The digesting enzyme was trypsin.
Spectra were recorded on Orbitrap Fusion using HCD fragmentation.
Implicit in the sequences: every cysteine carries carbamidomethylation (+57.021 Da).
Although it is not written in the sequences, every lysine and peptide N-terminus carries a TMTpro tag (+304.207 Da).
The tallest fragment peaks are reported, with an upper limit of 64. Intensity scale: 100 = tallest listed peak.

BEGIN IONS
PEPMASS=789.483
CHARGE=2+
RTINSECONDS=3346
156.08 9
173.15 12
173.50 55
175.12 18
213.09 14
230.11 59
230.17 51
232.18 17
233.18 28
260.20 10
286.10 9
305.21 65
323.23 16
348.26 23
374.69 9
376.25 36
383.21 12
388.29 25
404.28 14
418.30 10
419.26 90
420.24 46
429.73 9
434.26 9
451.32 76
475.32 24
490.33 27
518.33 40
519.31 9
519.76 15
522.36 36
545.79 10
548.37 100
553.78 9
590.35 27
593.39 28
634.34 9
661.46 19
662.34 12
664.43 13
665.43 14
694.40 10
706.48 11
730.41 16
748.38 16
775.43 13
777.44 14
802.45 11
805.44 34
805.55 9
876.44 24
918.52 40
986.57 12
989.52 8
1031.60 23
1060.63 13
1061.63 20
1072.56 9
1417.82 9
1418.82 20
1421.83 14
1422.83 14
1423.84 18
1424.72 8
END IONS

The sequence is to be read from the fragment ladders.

Precursor neutral mass is 1576.951 Da (m/z 789.483, charge state 2+).

y ladder (C-terminus first), start = water + proton (19.018):
y1 451.32: +432.30 = K(+304.21)
y2 522.36: +71.04 = A
y3 593.39: +71.03 = A
y4 664.43: +71.04 = A
y(n) 1060.63: +396.20 = a gap, not read here
Spacing between the final y ion and MH+: 517.33 = a gap, perhaps G + R, or N + V, after taking off the terminal +304.21

Reading the b ions from the N-terminus, with a proton (1.007) as the start:
b1 419.26: +418.25 = N with the terminal +304.21
b2 518.33: +99.07 = V
b4 730.41: +212.08 = a gap, perhaps D + P

Across the two ladders, b 730.41 to the complement of y 664.43: 184.13 = a gap, perhaps A + L/I

Result: NV<212.08><184.13>AAAK, incomplete where a mass is shown.

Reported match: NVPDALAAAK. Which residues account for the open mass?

Gap 212.08 -> PD (212.080)
Gap 184.13 -> AL (184.121)
Calculated mass 1576.943 Da; observed 1576.951 Da.

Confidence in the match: 90%
Marked peaks: cleaved tag (305.21) | b1 (419.26) | y1 (451.32) | a2 (490.33) | b2 (518.33) | y2 (522.36) | y3 (593.39) | y4 (664.43) | b4 (730.41) | y8 (1060.63)
Likely also present: AVDSQILPK (2+), giving b2 (475.32) | y2 (548.37) | b3 (590.35) | y3 (661.46) | b5 (805.44) | b6 (918.52) | b7 (1031.60)